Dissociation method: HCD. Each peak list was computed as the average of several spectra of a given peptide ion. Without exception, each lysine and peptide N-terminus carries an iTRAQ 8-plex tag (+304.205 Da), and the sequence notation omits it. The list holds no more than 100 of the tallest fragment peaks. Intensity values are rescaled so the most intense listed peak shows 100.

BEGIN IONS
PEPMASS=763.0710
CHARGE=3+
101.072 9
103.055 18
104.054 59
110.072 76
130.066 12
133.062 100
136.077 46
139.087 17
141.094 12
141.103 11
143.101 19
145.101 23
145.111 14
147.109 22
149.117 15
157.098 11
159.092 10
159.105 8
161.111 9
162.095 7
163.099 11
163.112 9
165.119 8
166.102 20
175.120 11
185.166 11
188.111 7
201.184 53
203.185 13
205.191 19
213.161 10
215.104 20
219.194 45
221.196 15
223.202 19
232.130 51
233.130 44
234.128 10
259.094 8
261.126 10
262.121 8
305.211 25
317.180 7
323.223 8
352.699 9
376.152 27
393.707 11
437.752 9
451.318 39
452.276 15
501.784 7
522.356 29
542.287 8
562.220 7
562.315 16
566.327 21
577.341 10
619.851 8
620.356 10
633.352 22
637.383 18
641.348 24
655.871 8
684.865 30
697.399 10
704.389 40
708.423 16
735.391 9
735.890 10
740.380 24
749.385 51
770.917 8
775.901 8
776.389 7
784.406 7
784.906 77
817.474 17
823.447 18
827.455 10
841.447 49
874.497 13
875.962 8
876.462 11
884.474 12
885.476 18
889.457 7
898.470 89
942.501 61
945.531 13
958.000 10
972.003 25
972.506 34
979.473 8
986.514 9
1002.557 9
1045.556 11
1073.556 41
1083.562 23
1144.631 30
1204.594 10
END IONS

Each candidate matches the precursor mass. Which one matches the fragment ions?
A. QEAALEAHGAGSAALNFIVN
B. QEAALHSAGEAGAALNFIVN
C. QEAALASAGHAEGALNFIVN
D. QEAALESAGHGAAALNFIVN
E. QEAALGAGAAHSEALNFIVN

E, which is QEAALGAGAAHSEALNFIVN. b and y ions matched to peaks: 12 for A, 12 for B, 12 for C, 12 for D and 17 for E.

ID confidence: 0.99
Assignments:
imm. Q	101.072
imm. H	110.072
y1+	133.062
int(IV-CO)	185.166
int(IV)	213.161
y2-NH3+	215.104
y2+	232.130
int(NF-CO)	234.128
int(NF)	262.121
cleaved tag	305.211
b2+	562.315
b3+	633.352
b11++	641.348
b12++	684.865
b4+	704.389
b13-H2O++	740.380
b13++	749.385
b14-H2O++	775.901
b14-NH3++	776.389
b14++	784.906
b5+	817.474
b15++	841.447
b6+	874.497
b16-H2O++	889.457
b16++	898.470
b7+	945.531
b17++	972.003
b17++ 13C	972.506
b8+	1002.557
b10+	1144.631